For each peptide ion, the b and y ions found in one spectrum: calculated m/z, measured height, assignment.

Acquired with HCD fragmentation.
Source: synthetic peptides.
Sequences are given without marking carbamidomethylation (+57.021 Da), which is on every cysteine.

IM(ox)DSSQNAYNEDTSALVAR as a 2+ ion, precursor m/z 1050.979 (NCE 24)
175.119/290 y(1),
246.156/969 y(2),
261.127/310 b(2),
345.224/619 y(3),
376.154/260 b(3),
458.309/280 y(4),
463.186/220 b(4),
529.346/200 y(5),
550.218/60 b(5),
616.378/230 y(6),
678.276/210 b(6),
717.425/330 y(7),
792.319/230 b(7),
832.452/410 y(8),
863.356/350 b(8),
920.919/60 y(17)^2+,
961.495/350 y(9),
994.437/60 y(18)^2+,
1026.420/170 b(9),
1075.538/999 y(10),
1140.463/80 b(10),
1238.601/979 y(11),
1269.505/100 b(11),
1309.638/500 y(12),
1384.532/70 b(12),
1423.681/450 y(13),
1551.740/130 y(14),
1638.772/150 y(15),
1643.649/40 b(15),
1725.804/60 y(16),
1756.733/80 b(16),
1840.831/190 y(17),
1855.801/100 b(17),
1926.839/50 b(18)

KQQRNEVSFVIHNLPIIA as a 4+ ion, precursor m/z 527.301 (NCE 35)
203.139/160 y(2),
392.707/20 b(6)^2+,
442.241/60 b(7)^2+,
485.757/30 b(8)^2+,
489.600/180 b(12)^3+,
527.615/999 b(13)^3+,
541.320/50 b(4),
559.291/110 b(9)^2+,
565.309/629 b(14)^3+,
597.660/130 b(15)^3+,
608.825/130 b(10)^2+,
617.348/20 y(16)^3+,
635.355/20 b(16)^3+,
665.367/120 b(11)^2+,
733.897/80 b(12)^2+,
784.406/10 b(6),
790.918/110 b(13)^2+,
847.460/220 b(14)^2+,
883.474/30 b(7),
895.987/20 b(15)^2+,
952.529/40 b(16)^2+

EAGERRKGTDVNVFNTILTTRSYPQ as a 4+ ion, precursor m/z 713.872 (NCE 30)
147.076/180 y(1),
244.129/999 y(2),
407.193/40 y(3),
438.557/10 b(12)^3+,
471.580/20 b(13)^3+,
483.256/30 y(8)^2+,
550.776/210 b(10)^2+,
558.617/60 b(15)^3+,
592.299/270 b(16)^3+,
600.310/30 b(11)^2+,
650.326/60 y(5),
657.331/180 b(12)^2+,
699.353/20 b(6),
701.371/20 b(19)^3+,
706.866/440 b(13)^2+,
751.373/160 y(6),
780.400/360 b(14)^2+,
787.087/100 b(21)^3+,
816.098/180 b(22)^3+,
827.433/10 y(14)^2+,
837.421/350 b(15)^2+,
852.421/579 y(7),
865.793/20 y(22)^3+,
870.453/769 b(23)^3+,
887.945/380 b(16)^2+,
908.479/10 y(24)^3+,
944.487/200 b(17)^2+,
965.505/779 y(8),
1001.029/30 b(18)^2+,
1078.589/80 y(9),
1179.637/30 y(10),
1293.680/20 y(11)

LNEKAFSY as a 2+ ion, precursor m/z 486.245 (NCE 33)
182.081/999 y(1),
228.134/220 b(2),
269.113/460 y(2),
357.177/80 b(3),
416.182/30 y(3),
485.272/30 b(4),
487.219/20 y(4),
556.309/120 b(5),
615.314/220 y(5),
703.377/70 b(6),
744.356/240 y(6),
790.409/60 b(7),
858.399/240 y(7)

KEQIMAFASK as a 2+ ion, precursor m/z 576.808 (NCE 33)
147.113/519 y(1),
234.145/999 y(2),
258.145/231 b(2),
305.182/500 y(3),
315.668/19 b(5)^2+,
386.203/192 b(3),
452.250/442 y(4),
460.239/38 b(8)^2+,
499.287/115 b(4),
523.287/461 y(5),
630.328/115 b(5),
654.328/653 y(6),
701.365/346 b(6),
767.412/403 y(7),
848.433/269 b(7),
895.471/576 y(8),
919.471/173 b(8),
1006.503/134 b(9),
1024.513/615 y(9)